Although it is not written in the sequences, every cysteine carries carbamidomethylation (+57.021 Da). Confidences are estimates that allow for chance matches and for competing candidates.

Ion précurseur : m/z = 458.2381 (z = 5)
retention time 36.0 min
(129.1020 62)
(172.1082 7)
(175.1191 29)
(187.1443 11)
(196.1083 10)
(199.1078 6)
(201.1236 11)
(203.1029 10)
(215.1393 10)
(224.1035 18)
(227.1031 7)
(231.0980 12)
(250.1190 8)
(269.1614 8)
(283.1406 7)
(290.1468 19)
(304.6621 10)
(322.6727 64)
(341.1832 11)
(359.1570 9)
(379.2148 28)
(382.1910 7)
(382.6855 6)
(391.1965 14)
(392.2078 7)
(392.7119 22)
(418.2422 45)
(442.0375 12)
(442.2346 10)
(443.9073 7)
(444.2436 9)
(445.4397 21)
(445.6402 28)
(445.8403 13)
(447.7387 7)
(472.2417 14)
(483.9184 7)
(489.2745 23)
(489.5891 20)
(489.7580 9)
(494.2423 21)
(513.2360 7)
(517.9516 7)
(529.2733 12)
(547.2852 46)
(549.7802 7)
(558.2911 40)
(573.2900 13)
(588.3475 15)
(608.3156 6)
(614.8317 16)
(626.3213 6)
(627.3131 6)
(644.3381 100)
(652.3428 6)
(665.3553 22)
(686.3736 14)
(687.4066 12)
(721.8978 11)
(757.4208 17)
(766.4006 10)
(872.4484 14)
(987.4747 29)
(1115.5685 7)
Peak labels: 175.1191 -> y1, 187.1443 -> IT-CO internal, 199.1078 -> PE-CO internal, 203.1029 -> TE-CO internal, 215.1393 -> IT internal, 227.1031 -> PE internal, 231.0980 -> TE internal, 269.1614 -> b3-CH4SO, 283.1406 -> PGQ internal, 290.1468 -> y2, 322.6727 -> y5(2+), 359.1570 -> QTE internal, 379.2148 -> y6(2+), 418.2422 -> y3, 443.9073 -> y11(3+), 444.2436 -> y11(3+) 13C, 445.4397 -> precursor-CH4SO(5+), 445.6402 -> precursor-CH4SO(5+) 13C, 445.8403 -> precursor-CH4SO(5+) 13C2, 472.2417 -> QTEI internal, 494.2423 -> y8(2+), 529.2733 -> y4-H2O, 547.2852 -> y4, 549.7802 -> y9-NH3(2+), 558.2911 -> y9(2+), 614.8317 -> y10(2+), 626.3213 -> y5-H2O, 627.3131 -> y5-NH3, 644.3381 -> y5, 652.3428 -> y17(3+), 665.3553 -> y11(2+), 721.8978 -> y12(2+), 757.4208 -> y6, 872.4484 -> y7, 987.4747 -> y8, 1115.5685 -> y9
Likeliest peptide: M(ox)GKPGQTEITLKDDLPEKDR, near certain, 99%
Elemental formula: C96H163N27O35S
Calculated monoisotopic mass: 2286.1526 Da
Precursor mass error: +0.7 ppm
Share of listed intensity explained: 66%
Cleavages seen: 13 of 19
Source protein: Protein TIC110, chloroplastic (KIW84_021671, A0A9D5B4A8)
Protein positions: 681-700
Species: Pisum sativum
Residues the ladder does not order: M1-K3, P4-E8

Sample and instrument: Sample organism: Lathyrus oleraceus. Protease used: trypsin. Tandem mass spectra were obtained on Orbitrap Eclipse.